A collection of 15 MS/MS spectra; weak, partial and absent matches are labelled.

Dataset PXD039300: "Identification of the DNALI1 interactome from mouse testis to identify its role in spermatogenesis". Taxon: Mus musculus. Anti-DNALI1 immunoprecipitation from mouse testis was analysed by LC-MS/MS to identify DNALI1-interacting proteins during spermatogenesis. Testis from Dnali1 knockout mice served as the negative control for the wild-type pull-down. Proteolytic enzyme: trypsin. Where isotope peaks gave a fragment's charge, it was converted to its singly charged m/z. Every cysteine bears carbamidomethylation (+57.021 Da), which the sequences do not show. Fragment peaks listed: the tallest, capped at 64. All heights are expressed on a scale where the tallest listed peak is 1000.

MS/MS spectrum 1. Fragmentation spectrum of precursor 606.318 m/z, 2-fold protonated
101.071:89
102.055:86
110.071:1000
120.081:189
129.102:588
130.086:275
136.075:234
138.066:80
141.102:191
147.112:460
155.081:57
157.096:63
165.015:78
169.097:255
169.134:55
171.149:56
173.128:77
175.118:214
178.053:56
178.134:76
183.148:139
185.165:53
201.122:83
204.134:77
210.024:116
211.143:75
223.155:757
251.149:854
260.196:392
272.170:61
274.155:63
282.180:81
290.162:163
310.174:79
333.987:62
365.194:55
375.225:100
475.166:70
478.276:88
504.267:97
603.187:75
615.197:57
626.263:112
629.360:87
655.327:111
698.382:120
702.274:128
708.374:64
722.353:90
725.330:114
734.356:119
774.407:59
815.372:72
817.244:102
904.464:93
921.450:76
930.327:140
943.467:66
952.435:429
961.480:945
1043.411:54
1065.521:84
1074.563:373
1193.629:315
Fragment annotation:
y1	147.112
y2	260.196
y3	375.225
y4	504.267
y6	734.356
y8	904.464
y9	961.480
y10	1074.563
b2	251.149
b4	365.194
b5	478.276
b6^2	290.162
b7	708.374
b9	952.435
b10	1065.521
y1-18	129.102
y1-17	130.086
y9-18	943.467
a2	223.155
internal-TEED	475.166
E immonium	102.055
H immonium	110.071
Candidates, best first:
1. HLGGITEEDLK 0.99
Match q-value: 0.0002; Protein: Ankyrin repeat domain-containing protein 42 (Ankrd42, Q3V096); Taxon: Mus musculus

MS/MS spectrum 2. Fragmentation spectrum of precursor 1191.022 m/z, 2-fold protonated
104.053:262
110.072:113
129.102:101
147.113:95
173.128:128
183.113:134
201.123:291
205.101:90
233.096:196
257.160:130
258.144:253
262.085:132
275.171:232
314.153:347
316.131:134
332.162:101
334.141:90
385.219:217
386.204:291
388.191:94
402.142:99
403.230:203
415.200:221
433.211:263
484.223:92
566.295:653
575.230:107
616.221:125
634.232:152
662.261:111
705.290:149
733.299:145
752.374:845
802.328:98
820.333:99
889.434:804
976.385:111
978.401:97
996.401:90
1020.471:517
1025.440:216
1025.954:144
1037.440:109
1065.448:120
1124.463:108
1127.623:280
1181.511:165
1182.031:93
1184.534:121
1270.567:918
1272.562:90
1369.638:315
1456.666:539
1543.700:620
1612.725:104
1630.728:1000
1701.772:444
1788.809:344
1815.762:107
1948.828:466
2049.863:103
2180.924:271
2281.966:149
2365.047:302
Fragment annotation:
y1	147.113
y2	275.171
y3	403.230
y4	566.295
y5	752.374
y6	889.434
y7	1020.471
y9	1270.567
y10	1369.638
y11	1456.666
y12	1543.700
y13	1630.728
y14	1701.772
y15	1788.809
y16	1948.828
y17	2049.863
y17^2	1025.440
y18	2180.924
y19	2281.966
b2	201.123
b3	332.162
b4	433.211
b16	1815.762
y1-18	129.102
y2-18	257.160
y2-17	258.144
y3-18	385.219
y3-17	386.204
y13-18	1612.725
b2-18	183.113
b3-18	314.153
b4-18	415.200
b5-18	575.230
b6-18	662.261
b7-18	733.299
b8-18	820.333
a2	173.128
internal-TM-28	205.101
internal-TM	233.096
internal-TC	262.085
internal-TMT-18	316.131
internal-TMT	334.141
M immonium	104.053
H immonium	110.072
Candidates, best first:
1. VTMTCSASSSVSYMHWYQQK 0.99
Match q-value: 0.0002

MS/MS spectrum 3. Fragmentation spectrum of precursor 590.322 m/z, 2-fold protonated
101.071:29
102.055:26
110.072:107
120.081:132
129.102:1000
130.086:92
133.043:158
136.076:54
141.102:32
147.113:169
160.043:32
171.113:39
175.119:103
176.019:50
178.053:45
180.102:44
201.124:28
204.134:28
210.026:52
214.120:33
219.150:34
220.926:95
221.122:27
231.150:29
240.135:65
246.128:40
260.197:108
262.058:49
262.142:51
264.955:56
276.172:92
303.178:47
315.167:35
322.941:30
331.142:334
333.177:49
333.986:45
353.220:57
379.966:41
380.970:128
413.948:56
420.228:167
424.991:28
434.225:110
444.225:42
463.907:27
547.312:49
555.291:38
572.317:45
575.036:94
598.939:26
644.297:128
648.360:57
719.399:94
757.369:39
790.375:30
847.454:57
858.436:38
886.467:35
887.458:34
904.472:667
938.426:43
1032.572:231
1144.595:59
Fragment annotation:
y1	147.113
y2	262.142
y3	333.177
y4	434.225
y5	547.312
y6	648.360
y7	719.399
y10	1032.572
b8	847.454
y1-18	129.102
y1-17	130.086
y3-18	315.167
b4-17	444.225
Q immonium	101.071
F immonium	120.081
Candidates, best first:
1. FQGKATITADK 0.98
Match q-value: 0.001; Protein: IgG1 heavy chain VDJ region (X5J5F6); Taxon: Mus musculus

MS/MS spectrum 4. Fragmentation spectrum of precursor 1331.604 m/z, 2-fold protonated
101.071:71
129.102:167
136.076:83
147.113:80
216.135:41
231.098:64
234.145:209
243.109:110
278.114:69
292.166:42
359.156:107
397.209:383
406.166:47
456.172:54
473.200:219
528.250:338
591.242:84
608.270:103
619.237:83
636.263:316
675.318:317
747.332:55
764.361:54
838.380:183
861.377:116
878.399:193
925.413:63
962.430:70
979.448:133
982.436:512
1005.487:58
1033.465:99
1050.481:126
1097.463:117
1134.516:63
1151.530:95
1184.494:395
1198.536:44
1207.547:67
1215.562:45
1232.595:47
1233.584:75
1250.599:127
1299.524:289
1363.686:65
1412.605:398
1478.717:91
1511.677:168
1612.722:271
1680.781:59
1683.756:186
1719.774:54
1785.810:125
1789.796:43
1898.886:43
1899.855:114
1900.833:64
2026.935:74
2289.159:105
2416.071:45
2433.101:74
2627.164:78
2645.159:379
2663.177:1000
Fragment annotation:
y1	147.113
y2	234.145
y3	397.209
y4	528.250
y5	675.318
y6	838.380
y7	925.413
y8	982.436
y9	1097.463
y10	1184.494
y11	1299.524
y12	1412.605
y13	1511.677
y14	1612.722
y15	1683.756
y18	2026.935
b2	231.098
b3	359.156
b4	473.200
b5	636.263
b6	764.361
b7	878.399
b8	979.448
b9	1050.481
b10	1151.530
b11	1250.599
b12	1363.686
b13	1478.717
b15	1680.781
y1-18	129.102
y2-18	216.135
y21-18^2	1207.547
b4-17	456.172
b5-17	619.237
b6-17	747.332
b7-17	861.377
b8-17	962.430
b9-17	1033.465
b10-17	1134.516
b11-18	1232.595
b11-17	1233.584
b16-18	1719.774
a5	608.270
internal-QN	243.109
internal-NY	278.114
internal-YK	292.166
Q immonium	101.071
Y immonium	136.076
Candidates, best first:
1. TEQNYKNTATVLDSDGSYFMYSK 0.99
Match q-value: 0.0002

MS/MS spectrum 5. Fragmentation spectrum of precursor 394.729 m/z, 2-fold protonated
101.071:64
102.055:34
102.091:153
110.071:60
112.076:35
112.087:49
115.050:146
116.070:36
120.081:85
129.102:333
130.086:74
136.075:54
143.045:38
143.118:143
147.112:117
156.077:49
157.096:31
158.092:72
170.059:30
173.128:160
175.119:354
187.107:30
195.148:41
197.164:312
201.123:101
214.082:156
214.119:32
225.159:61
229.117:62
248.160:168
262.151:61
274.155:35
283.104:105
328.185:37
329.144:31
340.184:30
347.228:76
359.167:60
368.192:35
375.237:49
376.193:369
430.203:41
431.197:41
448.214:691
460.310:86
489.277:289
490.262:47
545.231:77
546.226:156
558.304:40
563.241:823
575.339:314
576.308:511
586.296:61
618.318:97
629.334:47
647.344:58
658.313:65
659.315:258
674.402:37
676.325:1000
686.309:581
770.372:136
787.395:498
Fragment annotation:
y1	147.112
y2	248.160
y3	347.228
y4	460.310
y5	575.339
y6	674.402
b2	115.050
b3	214.119
b4	329.144
y1-18	129.102
y1-17	130.086
y5-17	558.304
Candidates, best first:
1. GGVDIVTK 0.90
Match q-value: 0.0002; Protein: Golgi-associated RAB2B interactor protein 3 (Garin3, Q5STT6); Taxon: Mus musculus

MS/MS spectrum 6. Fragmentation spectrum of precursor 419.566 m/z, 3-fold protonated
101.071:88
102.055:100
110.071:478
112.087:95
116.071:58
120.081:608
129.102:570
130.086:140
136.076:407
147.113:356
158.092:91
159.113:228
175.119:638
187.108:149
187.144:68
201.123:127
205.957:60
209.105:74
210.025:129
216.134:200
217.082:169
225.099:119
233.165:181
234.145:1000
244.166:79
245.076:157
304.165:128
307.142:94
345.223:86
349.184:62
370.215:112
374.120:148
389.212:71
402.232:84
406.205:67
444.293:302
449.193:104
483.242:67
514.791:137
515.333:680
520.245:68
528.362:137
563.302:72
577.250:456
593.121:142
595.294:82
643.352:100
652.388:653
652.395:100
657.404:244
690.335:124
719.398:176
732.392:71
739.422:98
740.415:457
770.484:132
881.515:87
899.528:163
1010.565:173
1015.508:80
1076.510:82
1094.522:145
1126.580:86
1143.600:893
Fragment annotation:
y1	147.113
y2	244.166
y4	528.362
y5	657.404
y6	770.484
y7	899.528
y8^2	514.791
y9	1143.600
y1-18	129.102
y1-17	130.086
y7-18	881.515
y8-18	1010.565
y9-17	1126.580
y9-18^2	563.302
a2	201.123
internal-DEE	374.120
E immonium	102.055
R-17 immonium	112.087
Candidates, best first:
1. LDEEIEKRPK 0.99
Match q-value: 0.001; Protein: Leucine-rich repeat-containing protein 34 (Lrrc34, Q9DAM1); Taxon: Mus musculus

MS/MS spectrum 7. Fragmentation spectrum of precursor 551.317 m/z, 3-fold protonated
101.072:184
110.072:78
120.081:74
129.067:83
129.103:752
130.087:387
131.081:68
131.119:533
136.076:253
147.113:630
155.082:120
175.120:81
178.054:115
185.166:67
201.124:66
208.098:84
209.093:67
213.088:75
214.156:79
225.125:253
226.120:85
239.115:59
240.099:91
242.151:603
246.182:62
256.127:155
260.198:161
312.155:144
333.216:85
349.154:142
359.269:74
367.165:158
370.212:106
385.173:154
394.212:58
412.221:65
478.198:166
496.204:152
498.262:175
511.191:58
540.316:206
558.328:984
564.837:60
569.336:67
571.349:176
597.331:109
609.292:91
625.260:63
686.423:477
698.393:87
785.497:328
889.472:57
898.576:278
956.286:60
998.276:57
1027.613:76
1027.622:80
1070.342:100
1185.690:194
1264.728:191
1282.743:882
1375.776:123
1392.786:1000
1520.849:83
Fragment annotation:
y1	147.113
y2	246.182
y3	333.216
y6	558.328
y7	686.423
y8	785.497
y9	898.576
y10	1027.613
y11^2	564.837
y12	1185.690
y13	1282.743
b2	242.151
b3	370.212
y1-18	129.103
y1-17	130.087
y6-18	540.316
y13-18	1264.728
y14-18	1392.786
y15-18	1520.849
b2-17	225.125
a2	214.156
internal-GA	129.067
internal-PG	155.082
internal-QP	226.120
internal-PGTE	385.173
internal-PGASV	412.221
internal-PGTEL	498.262
internal-PGTELV	597.331
Q immonium	101.072
Candidates, best first:
1. LQQPGTELVKPGASVK 0.99
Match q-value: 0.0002

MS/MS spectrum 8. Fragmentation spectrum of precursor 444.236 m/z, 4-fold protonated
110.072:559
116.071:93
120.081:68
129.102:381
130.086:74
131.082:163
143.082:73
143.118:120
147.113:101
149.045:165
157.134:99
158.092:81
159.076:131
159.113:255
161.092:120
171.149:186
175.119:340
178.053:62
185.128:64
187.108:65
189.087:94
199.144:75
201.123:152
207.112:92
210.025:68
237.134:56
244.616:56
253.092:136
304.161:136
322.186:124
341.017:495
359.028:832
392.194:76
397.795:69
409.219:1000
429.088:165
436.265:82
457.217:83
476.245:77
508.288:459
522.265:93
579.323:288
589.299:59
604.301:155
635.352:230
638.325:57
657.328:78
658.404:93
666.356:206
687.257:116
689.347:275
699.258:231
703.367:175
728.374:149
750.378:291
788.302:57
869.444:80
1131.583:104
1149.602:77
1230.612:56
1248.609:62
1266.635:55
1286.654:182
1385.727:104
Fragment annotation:
y1	175.119
y2	322.186
y3	409.219
y4	508.288
y5	579.323
y6	666.356
b4	436.265
b6	638.325
b13	1266.635
y1-17	158.092
y3-17	392.194
y7-17	750.378
b12-18^2	589.299
H immonium	110.072
F immonium	120.081
Candidates, best first:
1. KVAHSDKPGSTSAVSFR 0.99
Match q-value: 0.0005; Protein: Vesicle-associated membrane protein-associated protein A (Vapa, Q9WV55); Taxon: Mus musculus

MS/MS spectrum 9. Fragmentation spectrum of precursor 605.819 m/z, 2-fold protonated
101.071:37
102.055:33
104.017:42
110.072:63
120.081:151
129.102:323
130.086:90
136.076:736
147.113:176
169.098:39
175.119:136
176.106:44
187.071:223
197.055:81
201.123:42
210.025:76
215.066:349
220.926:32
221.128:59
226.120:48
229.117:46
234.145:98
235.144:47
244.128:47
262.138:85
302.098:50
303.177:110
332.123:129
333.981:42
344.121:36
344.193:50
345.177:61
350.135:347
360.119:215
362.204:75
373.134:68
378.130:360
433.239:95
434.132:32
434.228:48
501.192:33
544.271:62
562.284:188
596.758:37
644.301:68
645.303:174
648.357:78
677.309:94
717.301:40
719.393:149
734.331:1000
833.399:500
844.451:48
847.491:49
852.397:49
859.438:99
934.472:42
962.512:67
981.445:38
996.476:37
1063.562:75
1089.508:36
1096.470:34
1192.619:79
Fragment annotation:
y1	147.113
y2	262.138
y4	434.228
y6	648.357
y7	719.393
y8	847.491
y9	962.512
y10	1063.562
y1-18	129.102
y1-17	130.086
y2-18	244.128
a2	221.128
F immonium	120.081
Candidates, best first:
1. FTDKATLTADK 0.90
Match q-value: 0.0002; Protein: Anti-V3 immunglobulin heavy chain (A0A978W7D0); Taxon: Mus musculus

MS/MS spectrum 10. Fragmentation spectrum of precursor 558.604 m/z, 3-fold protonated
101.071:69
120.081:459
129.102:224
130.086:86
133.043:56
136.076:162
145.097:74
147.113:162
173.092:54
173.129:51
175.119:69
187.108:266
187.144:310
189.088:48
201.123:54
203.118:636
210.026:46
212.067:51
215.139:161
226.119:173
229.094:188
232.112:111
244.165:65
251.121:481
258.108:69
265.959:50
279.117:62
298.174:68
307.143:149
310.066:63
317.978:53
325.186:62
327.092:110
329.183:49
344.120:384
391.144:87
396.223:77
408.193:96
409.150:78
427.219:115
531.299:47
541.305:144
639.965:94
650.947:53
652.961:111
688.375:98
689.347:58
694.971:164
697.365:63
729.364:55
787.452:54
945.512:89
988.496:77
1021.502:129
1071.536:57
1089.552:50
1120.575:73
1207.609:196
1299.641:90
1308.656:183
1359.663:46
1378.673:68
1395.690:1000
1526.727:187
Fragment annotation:
y1	147.113
y2	307.143
y3	408.193
y9	1021.502
y10	1120.575
y11	1207.609
y12	1308.656
y13	1395.690
y14	1526.727
b2	279.117
y1-18	129.102
y1-17	130.086
y13-17	1378.673
y13-18^2	689.347
a2	251.121
F immonium	120.081
C(cam) immonium	133.043
Candidates, best first:
1. FMSTSVGDRVSVTCK 0.99
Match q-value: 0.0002

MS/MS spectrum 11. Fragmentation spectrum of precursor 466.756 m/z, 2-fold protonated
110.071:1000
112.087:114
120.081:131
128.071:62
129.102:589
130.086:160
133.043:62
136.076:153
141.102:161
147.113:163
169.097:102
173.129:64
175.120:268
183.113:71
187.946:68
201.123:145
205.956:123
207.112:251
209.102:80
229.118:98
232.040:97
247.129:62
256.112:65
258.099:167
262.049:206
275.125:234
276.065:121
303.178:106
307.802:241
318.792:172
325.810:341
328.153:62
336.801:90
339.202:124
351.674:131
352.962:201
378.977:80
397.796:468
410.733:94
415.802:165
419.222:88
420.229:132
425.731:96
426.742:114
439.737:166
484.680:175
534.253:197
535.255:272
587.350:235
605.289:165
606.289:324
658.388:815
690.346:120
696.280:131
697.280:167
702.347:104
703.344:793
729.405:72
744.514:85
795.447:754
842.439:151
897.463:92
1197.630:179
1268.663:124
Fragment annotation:
y1	175.120
y5	587.350
y6	658.388
y7	795.447
b2	275.125
b3-18	328.153
a2	247.129
H immonium	110.071
R-17 immonium	112.087
Candidates, best first:
1. HHAVEALR 0.98
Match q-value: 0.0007

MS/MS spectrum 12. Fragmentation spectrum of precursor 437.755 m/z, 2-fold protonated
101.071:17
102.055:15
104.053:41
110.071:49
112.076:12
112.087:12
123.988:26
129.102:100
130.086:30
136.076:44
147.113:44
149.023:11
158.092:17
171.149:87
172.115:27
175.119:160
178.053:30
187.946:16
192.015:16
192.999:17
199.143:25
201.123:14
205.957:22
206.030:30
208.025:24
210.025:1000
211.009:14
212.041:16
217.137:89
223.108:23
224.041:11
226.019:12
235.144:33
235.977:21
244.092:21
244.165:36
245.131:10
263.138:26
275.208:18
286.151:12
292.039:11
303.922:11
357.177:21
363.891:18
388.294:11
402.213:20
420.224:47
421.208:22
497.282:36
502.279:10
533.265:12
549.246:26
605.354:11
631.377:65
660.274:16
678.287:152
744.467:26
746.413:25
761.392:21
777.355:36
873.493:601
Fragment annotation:
y1	147.113
y2	244.165
y6	746.413
y1-18	129.102
y1-17	130.086
E immonium	102.055
Y immonium	136.076
Candidates, best first:
1. KPYLEPK 0.55
2. ENIKDKK 0.05
More than one sequence is compatible with the scan.

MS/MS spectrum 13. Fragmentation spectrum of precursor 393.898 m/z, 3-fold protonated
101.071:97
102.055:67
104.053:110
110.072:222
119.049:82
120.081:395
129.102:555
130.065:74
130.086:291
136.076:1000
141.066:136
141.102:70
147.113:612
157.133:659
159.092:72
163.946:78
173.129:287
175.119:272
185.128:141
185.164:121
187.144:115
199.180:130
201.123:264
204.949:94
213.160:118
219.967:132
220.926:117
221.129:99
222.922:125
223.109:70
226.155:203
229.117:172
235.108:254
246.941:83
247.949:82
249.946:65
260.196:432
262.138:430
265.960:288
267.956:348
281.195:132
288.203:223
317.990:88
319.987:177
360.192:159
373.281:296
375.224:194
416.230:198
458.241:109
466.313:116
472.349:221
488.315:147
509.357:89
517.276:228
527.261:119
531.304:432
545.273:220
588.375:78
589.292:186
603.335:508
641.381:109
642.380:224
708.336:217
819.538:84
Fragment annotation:
y1	147.113
y2	260.196
y3	373.281
y3^2	187.144
y4	472.349
b2	226.155
b4	458.241
b5	545.273
b6	708.336
y1-18	129.102
y1-17	130.086
b5-18	527.261
a5	517.276
M immonium	104.053
Y immonium	136.076
Candidates, best first:
1. KPTMSYVILK 0.99
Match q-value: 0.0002

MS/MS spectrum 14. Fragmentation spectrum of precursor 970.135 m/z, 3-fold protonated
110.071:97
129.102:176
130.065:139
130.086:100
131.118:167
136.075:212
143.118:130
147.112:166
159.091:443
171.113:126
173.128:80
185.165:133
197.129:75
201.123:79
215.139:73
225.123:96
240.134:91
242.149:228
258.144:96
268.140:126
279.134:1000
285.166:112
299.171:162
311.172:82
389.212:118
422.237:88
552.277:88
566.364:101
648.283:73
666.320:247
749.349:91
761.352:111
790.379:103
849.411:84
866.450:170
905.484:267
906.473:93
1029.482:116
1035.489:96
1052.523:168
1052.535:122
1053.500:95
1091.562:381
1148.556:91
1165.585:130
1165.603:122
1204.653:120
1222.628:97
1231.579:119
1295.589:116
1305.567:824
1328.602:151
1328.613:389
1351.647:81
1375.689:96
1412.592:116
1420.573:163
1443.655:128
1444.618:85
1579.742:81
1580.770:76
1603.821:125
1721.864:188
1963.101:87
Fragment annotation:
y1	147.112
y3	389.212
y4	552.277
y6	790.379
y11	1305.567
b2	268.140
b8	905.484
b9	1091.562
b10	1204.653
b14	1603.821
y1-18	129.102
y1-17	130.086
y2-17	258.144
internal-IQG	299.171
H immonium	110.071
Y immonium	136.075
W immonium	159.091
Candidates, best first:
1. [Gln->pyro-Glu]-QRPIQGLEWIGNIDPSDSETHYNQK 0.90
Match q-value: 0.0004

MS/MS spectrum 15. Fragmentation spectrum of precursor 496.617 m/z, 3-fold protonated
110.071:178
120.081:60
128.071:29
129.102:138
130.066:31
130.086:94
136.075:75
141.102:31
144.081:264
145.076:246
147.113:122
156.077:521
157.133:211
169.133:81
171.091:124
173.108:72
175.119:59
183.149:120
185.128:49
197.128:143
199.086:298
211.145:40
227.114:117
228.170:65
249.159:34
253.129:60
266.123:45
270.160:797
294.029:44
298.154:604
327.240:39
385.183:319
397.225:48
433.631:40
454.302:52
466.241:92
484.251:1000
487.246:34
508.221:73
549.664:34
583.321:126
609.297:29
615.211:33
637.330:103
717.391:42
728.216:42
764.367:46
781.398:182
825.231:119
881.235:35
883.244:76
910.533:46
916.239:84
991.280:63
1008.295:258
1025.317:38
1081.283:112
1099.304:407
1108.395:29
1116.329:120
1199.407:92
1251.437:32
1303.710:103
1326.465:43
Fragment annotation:
y1	147.113
y8	910.533
y12	1303.710
b2	185.128
y1-18	129.102
y1-17	130.086
a2	157.133
a3	228.170
H immonium	110.071
Candidates, best first:
1. AIAGHQHLTLDALK 0.60